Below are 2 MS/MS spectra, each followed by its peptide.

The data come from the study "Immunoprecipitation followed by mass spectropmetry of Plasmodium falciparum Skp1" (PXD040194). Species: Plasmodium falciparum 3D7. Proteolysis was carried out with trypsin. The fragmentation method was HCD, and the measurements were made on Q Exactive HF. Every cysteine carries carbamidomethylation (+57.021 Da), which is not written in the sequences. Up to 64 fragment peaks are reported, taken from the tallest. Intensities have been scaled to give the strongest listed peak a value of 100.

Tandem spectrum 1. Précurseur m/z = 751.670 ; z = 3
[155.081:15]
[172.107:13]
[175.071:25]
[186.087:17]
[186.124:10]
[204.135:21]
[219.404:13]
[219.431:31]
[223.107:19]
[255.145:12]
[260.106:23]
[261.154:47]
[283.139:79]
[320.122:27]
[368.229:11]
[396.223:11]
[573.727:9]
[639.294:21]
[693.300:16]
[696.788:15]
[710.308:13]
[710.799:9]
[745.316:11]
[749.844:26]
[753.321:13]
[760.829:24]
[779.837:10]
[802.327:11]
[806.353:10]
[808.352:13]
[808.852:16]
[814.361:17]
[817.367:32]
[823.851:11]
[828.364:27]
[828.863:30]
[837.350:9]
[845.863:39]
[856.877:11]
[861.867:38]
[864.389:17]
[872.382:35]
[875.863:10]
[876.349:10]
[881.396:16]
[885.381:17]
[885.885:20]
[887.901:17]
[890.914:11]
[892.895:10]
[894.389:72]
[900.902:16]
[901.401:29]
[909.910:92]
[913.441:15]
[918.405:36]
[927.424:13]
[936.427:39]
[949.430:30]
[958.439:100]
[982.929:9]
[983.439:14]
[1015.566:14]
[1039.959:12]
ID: SSYPGQITGNMICVGFLEGGK with a calcium ion in place of two protons (+37.947 Da) (unlocalised)
Estimated confidence: 90%
Peaks accounted for:
175.07 b2
186.12 y2-H2O
204.14 y2
261.15 y3
283.14 internal PGQ
320.12 b3-H2O
396.22 internal PGQI
639.29 y18 3+
710.31 y13 2+
745.32 y7
760.83 y14 2+
808.35 y15-H2O 2+
808.85 y15-NH3 2+
817.37 y15 2+
872.38 y16-H2O 2+
881.40 y16 2+
900.90 y17-H2O 2+
901.40 y17-NH3 2+
909.91 y17 2+
949.43 y18-H2O 2+
958.44 y18 2+
1039.96 y19 2+

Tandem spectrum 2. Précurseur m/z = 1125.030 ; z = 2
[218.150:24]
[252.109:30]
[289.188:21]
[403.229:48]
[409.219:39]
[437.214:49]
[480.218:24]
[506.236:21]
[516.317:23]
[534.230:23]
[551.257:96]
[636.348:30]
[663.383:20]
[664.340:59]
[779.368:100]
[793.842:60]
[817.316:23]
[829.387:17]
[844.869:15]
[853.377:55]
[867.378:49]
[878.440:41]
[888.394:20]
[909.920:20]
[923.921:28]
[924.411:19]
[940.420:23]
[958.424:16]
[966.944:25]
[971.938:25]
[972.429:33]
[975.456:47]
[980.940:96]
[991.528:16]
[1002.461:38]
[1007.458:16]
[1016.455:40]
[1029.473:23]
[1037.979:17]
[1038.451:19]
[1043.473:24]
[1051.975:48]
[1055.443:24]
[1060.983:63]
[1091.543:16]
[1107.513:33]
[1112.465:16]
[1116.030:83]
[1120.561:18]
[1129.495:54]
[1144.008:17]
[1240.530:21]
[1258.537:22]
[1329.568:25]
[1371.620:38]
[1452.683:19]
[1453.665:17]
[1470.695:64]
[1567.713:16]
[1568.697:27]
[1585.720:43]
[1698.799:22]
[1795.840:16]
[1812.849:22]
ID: LGEHNIDVLEGNEQFINAAK with a calcium ion in place of two protons (+37.947 Da); the site is not settled
Estimated confidence: 90%
Peaks accounted for:
218.15 y2
252.11 internal HN
289.19 y3
403.23 y4
409.22 a4
437.21 b4
480.22 internal HNID
516.32 y5
534.23 b5-NH3
551.26 b5
636.35 a6
663.38 y6
664.34 b6
779.37 b7
793.84 b14 2+
867.38 b15 2+
878.44 b8
923.92 b16 2+
940.42 y8-H2O
958.42 y8
966.94 y17-NH3 2+
971.94 b17-H2O 2+
972.43 b17-NH3 2+
975.46 y17 2+
980.94 b17 2+
991.53 b9
1007.46 b18-H2O 2+
1016.46 b18 2+
1043.47 b19-NH3 2+
1051.98 b19 2+
1055.44 y9-NH3
1112.47 y10-NH3
1116.03 precursor-H2O 2+
1120.56 b10
1129.50 y10
1240.53 y11-H2O
1258.54 y11
1371.62 y12
1452.68 y13-H2O
1453.67 y13-NH3
1470.70 y13
1567.71 y14-H2O
1585.72 y14
1698.80 y15
1812.85 y16